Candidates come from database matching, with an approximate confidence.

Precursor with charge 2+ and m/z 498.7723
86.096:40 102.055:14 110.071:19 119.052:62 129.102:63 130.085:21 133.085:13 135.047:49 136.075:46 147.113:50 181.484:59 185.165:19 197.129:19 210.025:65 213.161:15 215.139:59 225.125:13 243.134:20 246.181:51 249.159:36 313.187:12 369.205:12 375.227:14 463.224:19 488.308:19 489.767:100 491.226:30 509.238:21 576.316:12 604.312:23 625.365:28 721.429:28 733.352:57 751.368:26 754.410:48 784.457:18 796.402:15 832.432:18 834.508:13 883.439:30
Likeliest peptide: ELEHIEVK
Match probability: 0.99
Modifications: none | Molecular formula: C44H73N11O15 | Mass error: +1.3 ppm | Explained intensity: 58% | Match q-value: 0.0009 | From protein: Leucine--tRNA ligase, cytoplasmic (LARS1, Q9P2J5) | Position in protein: 1032-1039 | Protein's organism: Homo sapiens | Peptide ends: one end was not made by the enzyme
Interpreted peaks: imm(L/I) 86.096, a1 102.055, imm(H) 110.071, y1-H2O 129.102, y1-NH3 130.085, y1 147.113, a2 215.139, b2-H2O 225.125, b2 243.134, y2 246.181, y5++ 313.187, y3 375.227, y4 488.308, precursor-H2O++ 489.767, b4-H2O 491.226, b4 509.238, b5-H2O 604.312, y5 625.365, b6-H2O 733.352, b6 751.368, y6 754.410, b7-H2O 832.432

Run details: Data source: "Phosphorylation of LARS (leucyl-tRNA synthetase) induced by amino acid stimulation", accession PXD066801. The sample was sourced from Homo sapiens. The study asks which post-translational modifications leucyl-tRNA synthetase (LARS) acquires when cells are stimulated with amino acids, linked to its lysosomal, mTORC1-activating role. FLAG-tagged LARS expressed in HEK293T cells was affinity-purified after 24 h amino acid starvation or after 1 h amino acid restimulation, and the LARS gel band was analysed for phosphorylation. The sample: strain: HEK293T; material: cells; genotype: overexpression of FLAG-tagged LARS; extract: anti-FLAG affinity purification, in-gel digest of LARS band. Proteolysis: trypsin. Mass spectrometer: Orbitrap Eclipse.